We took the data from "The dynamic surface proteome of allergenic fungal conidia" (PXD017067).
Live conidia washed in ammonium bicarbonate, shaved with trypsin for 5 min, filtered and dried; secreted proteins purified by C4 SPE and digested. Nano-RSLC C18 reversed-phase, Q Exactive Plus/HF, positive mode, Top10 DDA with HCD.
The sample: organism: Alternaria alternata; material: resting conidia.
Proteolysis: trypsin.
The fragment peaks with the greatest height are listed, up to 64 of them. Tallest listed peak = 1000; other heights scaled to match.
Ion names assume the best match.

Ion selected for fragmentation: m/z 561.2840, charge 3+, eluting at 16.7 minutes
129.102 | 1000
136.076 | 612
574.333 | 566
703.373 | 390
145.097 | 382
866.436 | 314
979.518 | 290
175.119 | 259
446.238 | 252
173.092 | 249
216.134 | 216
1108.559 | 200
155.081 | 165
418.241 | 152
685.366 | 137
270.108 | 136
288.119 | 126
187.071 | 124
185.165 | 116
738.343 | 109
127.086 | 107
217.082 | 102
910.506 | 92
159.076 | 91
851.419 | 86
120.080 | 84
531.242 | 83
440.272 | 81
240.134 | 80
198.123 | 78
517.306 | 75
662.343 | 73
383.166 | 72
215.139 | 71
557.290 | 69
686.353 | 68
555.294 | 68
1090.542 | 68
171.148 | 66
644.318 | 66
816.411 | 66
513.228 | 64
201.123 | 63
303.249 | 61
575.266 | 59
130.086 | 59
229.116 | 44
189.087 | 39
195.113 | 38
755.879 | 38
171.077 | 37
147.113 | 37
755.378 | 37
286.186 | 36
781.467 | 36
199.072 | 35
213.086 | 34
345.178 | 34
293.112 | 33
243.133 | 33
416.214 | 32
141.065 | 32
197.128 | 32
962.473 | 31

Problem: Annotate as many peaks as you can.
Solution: {"147.113": "y(1)", "418.241": "y(3)", "517.306": "y(4)", "574.333": "y(5)", "703.373": "y(6)", "866.436": "y(7)", "979.518": "y(8)", "1108.559": "y(9)", "662.343": "y(11)++", "755.378": "y(13)++", "173.092": "b(2)", "288.119": "b(3)", "816.411": "b(8)", "129.102": "y(1)-H2O", "130.086": "y(1)-NH3", "286.186": "y(2)-NH3", "685.366": "y(6)-H2O", "686.353": "y(6)-NH3", "1090.542": "y(9)-H2O", "155.081": "b(2)-H2O", "270.108": "b(3)-H2O", "145.097": "a(2)", "141.065": "int AS-H2O", "159.076": "int AS", "187.071": "int DA", "189.087": "int TD-CO", "198.123": "int SK-H2O", "199.072": "int TD-H2O", "215.139": "int EL-CO", "216.134": "int SK", "217.082": "int TD", "243.133": "int EL", "293.112": "int YE", "345.178": "int SKE", "416.214": "int ASKE", "136.076": "imm. Y", "755.879": "y(13)++ isotope"}

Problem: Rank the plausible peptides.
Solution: ATDASKELYEGVDRK - very high